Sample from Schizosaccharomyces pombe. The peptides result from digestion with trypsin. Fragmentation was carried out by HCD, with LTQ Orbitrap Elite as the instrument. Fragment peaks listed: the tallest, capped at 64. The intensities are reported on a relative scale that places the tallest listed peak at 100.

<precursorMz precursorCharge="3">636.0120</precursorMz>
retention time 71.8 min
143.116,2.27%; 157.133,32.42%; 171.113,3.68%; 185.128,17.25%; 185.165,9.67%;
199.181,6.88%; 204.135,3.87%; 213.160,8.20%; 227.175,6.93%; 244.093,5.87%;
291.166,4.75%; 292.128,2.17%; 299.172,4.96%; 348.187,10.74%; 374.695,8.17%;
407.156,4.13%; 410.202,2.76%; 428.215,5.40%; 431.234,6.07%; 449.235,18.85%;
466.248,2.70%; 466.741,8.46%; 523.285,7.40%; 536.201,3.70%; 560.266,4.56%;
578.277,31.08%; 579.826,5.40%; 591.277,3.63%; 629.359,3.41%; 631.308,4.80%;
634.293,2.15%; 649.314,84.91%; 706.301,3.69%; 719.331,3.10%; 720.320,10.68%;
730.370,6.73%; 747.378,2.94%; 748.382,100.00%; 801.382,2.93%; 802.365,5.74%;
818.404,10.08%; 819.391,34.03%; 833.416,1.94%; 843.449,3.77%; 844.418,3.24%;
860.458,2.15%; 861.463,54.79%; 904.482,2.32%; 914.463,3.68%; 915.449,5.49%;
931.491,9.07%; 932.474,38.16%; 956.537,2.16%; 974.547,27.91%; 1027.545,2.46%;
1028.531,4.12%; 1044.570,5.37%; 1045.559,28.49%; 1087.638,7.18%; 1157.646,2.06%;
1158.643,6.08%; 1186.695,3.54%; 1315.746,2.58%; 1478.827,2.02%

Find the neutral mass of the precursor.
The m/z less the proton mass (1.00728), all multiplied by 3, is 1905.014 Da.

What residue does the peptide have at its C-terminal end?
That is lysine (K).

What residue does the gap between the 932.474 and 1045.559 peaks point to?
Gap: 113.085 | Match: leucine or isoleucine (L/I) | Residue mass: 113.084

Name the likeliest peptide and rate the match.
AINEYQ[Deamidated]VLLIVAETGSGK (confidence 99%)

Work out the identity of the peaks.
157.133: a(2)
171.113: VA internal
185.128: b(2)
185.165: VL-CO internal
199.181: LL-CO internal
204.135: y(2)
213.160: VL internal
227.175: LL internal
244.093: NE internal
291.166: y(3)
299.172: b(3)
348.187: y(4)
374.695: y(8)^2+
407.156: NEY internal
410.202: b(4)-H2O
428.215: b(4)
431.234: y(9)^2+
449.235: y(5)
536.201: NEYQ[Deamidated] internal
560.266: y(6)-H2O
578.277: y(6)
591.277: b(5)
631.308: y(7)-H2O
649.314: y(7)
720.320: b(6)
730.370: y(8)-H2O
748.382: y(8)
801.382: b(7)-H2O
802.365: b(7)-NH3
819.391: b(7)
843.449: y(9)-H2O
861.463: y(9)
904.482: a(8)
914.463: b(8)-H2O
915.449: b(8)-NH3
932.474: b(8)
956.537: y(10)-H2O
974.547: y(10)
1027.545: b(9)-H2O
1028.531: b(9)-NH3
1045.559: b(9)
1087.638: y(11)
1158.643: b(10)
1186.695: y(12)
1315.746: y(13)
1478.827: y(14)

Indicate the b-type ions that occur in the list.
b2, b3, b4, b5, b6, b7, b8, b9 and b10.

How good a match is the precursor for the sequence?
+2.4 ppm, based on a calculated m/z of 636.0104.

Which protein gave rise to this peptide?
Pre-mRNA-splicing factor ATP-dependent RNA helicase-like protein cdc28 (cdc28, Q10752), residues 430 to 447.